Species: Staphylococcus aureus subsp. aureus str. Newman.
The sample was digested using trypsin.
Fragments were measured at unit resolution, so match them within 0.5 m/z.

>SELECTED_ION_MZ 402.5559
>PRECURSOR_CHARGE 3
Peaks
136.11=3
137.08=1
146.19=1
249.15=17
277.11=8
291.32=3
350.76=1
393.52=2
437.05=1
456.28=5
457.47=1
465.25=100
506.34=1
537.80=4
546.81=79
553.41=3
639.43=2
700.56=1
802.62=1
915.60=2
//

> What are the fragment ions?
136.11 imm Y, 249.15 a2, 291.32 y2, 456.28 y8-H2O(2+), 465.25 y8(2+), 506.34 b5, 537.80 y9-H2O(2+), 546.81 y9(2+), 553.41 y4, 700.56 y5

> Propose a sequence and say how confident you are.
- IYGTAFFDK[Label:13C(6)15N(2)]K[Label:13C(6)15N(2)] - confident, 99%

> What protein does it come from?
Threonine--tRNA ligase (thrS, A6QHL6), residues 217 to 226.

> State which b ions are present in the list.
b5.